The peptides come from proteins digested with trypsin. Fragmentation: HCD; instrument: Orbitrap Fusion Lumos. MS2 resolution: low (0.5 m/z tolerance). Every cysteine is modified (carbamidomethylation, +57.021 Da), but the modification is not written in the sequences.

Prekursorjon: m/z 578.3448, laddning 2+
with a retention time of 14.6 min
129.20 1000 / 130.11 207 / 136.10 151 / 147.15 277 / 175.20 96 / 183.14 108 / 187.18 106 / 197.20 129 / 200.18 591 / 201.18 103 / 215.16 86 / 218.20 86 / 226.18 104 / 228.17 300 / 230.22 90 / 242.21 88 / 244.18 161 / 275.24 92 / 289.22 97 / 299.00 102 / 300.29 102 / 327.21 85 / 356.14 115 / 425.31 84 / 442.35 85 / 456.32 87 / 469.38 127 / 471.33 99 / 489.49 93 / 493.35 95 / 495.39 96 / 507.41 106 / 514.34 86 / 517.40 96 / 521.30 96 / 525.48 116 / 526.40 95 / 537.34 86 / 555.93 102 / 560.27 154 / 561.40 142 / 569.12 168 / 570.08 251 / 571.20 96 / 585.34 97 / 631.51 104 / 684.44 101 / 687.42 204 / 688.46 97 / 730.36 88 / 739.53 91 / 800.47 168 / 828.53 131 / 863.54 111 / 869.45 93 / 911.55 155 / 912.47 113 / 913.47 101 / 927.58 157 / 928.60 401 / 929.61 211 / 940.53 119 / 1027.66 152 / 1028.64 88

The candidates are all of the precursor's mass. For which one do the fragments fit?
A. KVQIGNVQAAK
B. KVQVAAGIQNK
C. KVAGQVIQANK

Choose A, KVQIGNVQAAK. How many b and y ions match? 13 for A, 10 for B and 9 for C.

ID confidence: 0.99
Ions assigned:
129.20,y1-H2O
147.15,y1
200.18,a2 or y2-H2O
218.20,y2
228.17,b2
289.22,y3
356.14,b3
469.38,b4
514.34,y10²⁺
687.42,y7
688.46,y7 iso1
739.53,b7
800.47,y8
911.55,y9-NH3
912.47,y9-NH3 iso1
928.60,y9
929.61,y9 iso1
1027.66,y10
1028.64,y10 iso1